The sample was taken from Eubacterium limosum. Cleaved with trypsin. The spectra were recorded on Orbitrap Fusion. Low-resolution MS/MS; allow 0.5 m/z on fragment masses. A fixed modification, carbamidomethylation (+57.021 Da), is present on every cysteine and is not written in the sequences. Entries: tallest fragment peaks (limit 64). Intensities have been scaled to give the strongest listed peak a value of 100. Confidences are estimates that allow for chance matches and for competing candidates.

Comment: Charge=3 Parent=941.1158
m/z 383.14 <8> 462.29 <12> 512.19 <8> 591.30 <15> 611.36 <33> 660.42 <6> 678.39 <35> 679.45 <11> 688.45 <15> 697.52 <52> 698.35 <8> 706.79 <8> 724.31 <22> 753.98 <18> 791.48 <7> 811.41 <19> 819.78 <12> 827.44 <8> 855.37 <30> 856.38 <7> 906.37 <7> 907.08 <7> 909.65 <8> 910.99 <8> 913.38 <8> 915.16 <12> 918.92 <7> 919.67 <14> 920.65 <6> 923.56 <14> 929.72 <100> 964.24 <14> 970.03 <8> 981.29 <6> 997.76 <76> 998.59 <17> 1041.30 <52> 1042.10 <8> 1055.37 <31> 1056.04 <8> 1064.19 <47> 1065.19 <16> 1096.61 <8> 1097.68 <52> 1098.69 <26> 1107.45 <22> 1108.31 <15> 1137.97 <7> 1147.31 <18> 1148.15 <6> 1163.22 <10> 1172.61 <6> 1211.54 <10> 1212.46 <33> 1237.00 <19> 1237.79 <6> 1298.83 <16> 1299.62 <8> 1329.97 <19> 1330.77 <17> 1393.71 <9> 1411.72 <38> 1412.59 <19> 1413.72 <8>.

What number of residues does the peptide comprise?
Number of residues: 27.

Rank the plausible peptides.
DNGIEVLSGEVAMIPSTETSLSEEDAK (0.99)

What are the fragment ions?
b4-NH3: 383.14
y4: 462.29
b5-NH3: 512.19
y5: 591.30
b6-NH3: 611.36
y6-H2O: 660.42
y6: 678.39
y6 M+1: 679.45
y13-H2O^2: 688.45
y13^2: 697.52
b7-NH3: 724.31
y14^2: 753.98
y7: 791.48
b8-NH3: 811.41
y15^2: 819.78
y16^2: 855.37
y19^2: 997.76
y20^2: 1041.30
b11-NH3: 1096.61
y21^2: 1097.68
y22^2: 1147.31
y23^2: 1211.54
y13: 1393.71

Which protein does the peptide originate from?
Probable transcriptional regulatory protein B2M23_19885 (B2M23_19885, A0AAC9QY05), residues 190 to 216.

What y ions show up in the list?
y4, y5, y6, y7, y13, y14, y15, y16, y19, y20, y21, y22 and y23.

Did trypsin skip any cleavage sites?
There are none.

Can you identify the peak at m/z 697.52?
m/z 697.52 is identified as y13^2, representing the last 13 residues (PSTETSLSEEDAK), charge 2+.